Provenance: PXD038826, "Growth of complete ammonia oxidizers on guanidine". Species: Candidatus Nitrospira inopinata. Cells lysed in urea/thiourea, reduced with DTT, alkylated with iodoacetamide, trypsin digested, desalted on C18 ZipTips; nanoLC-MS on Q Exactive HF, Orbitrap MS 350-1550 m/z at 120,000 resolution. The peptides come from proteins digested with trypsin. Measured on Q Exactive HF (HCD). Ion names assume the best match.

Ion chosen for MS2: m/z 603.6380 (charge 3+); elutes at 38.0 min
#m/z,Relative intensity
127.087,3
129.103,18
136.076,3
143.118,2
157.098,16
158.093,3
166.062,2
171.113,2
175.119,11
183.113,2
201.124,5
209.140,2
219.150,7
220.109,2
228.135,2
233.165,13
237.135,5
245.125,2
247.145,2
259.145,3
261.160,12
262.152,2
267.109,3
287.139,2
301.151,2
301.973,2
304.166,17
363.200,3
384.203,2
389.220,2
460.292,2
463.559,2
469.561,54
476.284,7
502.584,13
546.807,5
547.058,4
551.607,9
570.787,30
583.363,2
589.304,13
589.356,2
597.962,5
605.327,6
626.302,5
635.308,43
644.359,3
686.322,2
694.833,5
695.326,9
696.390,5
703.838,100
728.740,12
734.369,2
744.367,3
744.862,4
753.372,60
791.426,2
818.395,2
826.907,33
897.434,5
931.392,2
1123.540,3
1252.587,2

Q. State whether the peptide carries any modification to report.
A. Yes, the peptide is modified: carbamylation on the N-terminus.

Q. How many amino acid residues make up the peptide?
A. The peptide has 14 residues.

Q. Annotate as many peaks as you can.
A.
129.103	a1+
136.076	imm(Y)
157.098	b1+
158.093	y1-NH3+
175.119	y1+
209.140	internal-VH-CO
219.150	internal-FV-CO
237.135	internal-VH
245.125	y2-NH3+
247.145	internal-FV
262.152	y2+
267.109	internal-HE
304.166	b2+
363.200	y3+
384.203	internal-FVH
469.561	y11+++
476.284	y4+
502.584	y12+++
551.607	y13+++
570.787	y9++
597.962	p-NH3+++
605.327	y5+
626.302	y10-H2O++
635.308	y10++
694.833	y11-H2O++
695.326	y11-NH3++
703.838	y11++
734.369	y6+
744.367	y12-H2O++
744.862	y12-NH3++
753.372	y12++
818.395	y13-NH3++
826.907	y13++
897.434	y7+
1123.540	y9-NH3+
1252.587	y10-NH3+

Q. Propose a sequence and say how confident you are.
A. [Carbamyl]-LFVHESRYEELTSR [good]